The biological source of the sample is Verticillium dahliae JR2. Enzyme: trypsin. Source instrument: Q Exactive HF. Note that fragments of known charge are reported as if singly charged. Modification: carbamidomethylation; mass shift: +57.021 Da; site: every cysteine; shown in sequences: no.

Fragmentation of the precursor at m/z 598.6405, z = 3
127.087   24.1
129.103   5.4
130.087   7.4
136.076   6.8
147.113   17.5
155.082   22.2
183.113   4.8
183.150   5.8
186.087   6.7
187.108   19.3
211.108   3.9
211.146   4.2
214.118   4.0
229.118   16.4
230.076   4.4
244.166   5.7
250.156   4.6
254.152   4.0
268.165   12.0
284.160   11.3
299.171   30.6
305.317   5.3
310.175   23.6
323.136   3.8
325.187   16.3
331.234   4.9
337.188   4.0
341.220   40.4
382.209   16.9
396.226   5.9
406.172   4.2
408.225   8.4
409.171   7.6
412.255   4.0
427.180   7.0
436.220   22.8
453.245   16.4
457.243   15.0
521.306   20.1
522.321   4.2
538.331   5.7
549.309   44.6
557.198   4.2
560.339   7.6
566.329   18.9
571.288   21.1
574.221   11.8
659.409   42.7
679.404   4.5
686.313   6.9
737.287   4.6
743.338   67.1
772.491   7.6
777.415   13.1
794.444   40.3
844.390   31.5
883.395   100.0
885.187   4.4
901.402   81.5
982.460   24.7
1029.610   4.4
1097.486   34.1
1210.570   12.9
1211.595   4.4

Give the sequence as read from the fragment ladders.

Charge 3+ and m/z 598.6405 put the neutral mass of the precursor at 1792.900 Da.

Reading the y ions from the C-terminus, with water plus a proton (19.018) as the start:
y1 147.113: +128.095 = K
y2 310.175: +163.062 = Y
y3 457.243: +147.068 = F
y4 571.288: +114.045 = N
y5 686.313: +115.025 = D
y6 743.338: +57.025 = G
y7 844.390: +101.052 = T
y8 901.402: +57.012 = G
The whole peptide (MH+) lies 892.50 above the last y ion, matching an open gap

b series, N-terminal end first, starting from the mass of a proton (1.007):
b2 155.082: +154.075 = tentatively G + P, order unknown
b3 268.165: +113.083 = L/I
b4 382.209: +114.044 = N
b5 453.245: +71.036 = A
b6 566.329: +113.084 = L/I
b7 679.404: +113.075 = L/I
b8 794.444: +115.040 = D

Across the two ladders, b 794.444 to the complement of y 901.402: 99.07 = V

Result: <154.075>LNALLDVGTGDNFYK, incomplete where a mass is shown. L is written for L/I.

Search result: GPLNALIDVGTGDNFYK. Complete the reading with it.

GP accounts for the 154.075 gap (calc. 154.074).
The whole peptide comes to 1792.900 Da, against 1792.900 measured.

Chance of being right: 99%
What each peak is:
883.395	y8-H2O
901.402	y8
743.338	y6
549.309	b6-NH3
794.444	b8
1097.486	y10-H2O
844.390	y7
299.171	int LNA
982.460	y9-H2O
127.087	a2
310.175	y2
436.220	b5-NH3
155.082	b2
571.288	y4
566.329	b6
147.113	y1
382.209	b4
453.245	b5
229.118	int ID
325.187	int PLN
457.243	y3
777.415	b8-NH3
1210.570	y11-H2O
268.165	b3
130.087	y1-NH3
686.313	y5
136.076	Imm-Y
186.087	int NA
396.226	int PLNA
538.331	a6
129.103	y1-H2O
250.156	b3-H2O
679.404	b7
230.076	int DN
412.255	int LNAL